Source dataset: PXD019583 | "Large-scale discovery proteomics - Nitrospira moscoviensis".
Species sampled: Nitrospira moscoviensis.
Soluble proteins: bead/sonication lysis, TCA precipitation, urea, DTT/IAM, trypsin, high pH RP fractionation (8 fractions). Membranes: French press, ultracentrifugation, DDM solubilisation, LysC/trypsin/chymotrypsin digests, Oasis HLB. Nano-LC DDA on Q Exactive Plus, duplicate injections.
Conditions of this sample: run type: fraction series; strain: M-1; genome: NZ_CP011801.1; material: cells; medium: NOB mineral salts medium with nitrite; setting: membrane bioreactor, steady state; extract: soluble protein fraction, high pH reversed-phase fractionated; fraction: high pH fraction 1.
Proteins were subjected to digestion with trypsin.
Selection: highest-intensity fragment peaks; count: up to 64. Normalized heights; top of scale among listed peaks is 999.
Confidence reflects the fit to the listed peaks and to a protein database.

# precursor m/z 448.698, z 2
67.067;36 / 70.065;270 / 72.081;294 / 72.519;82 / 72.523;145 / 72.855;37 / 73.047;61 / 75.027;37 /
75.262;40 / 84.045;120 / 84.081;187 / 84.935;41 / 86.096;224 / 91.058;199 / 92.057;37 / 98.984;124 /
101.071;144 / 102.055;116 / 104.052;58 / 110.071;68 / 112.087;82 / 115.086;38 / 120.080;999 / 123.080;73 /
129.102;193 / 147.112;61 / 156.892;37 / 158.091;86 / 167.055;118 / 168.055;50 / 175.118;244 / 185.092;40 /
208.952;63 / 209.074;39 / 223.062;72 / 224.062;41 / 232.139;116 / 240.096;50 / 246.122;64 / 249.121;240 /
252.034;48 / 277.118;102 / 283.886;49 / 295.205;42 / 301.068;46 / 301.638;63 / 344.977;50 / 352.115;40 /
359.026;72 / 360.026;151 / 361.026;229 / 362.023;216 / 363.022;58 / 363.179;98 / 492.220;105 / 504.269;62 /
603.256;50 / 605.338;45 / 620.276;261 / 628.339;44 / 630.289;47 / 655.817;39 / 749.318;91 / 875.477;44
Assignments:
y(1) 175.118
y(2) 232.139
y(3) 363.179
y(4) 492.220
y(5) 620.276
y(6) 749.318
b(2) 277.118
y(1)-NH3 158.091
y(5)-NH3 603.256
y(5)-H2O²⁺ 301.638
a(2) 249.121
immonium E-H2O 84.045
immonium Q 101.071
immonium E 102.055
immonium M 104.052
immonium R-NH3 112.087
immonium F 120.080
Putative peptide: FEQEMGR
ID confidence: 99%
Monoisotopic mass: 895.3858 Da
Intensity explained: 42%
Backbone bonds with an ion: 6 of 6
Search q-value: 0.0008
From protein: Putative ATPase, AAA family (NITMOv2_0800, A0A0K2G8G9)
Taxon: Nitrospira moscoviensis
Neutral mass: 895.381 Da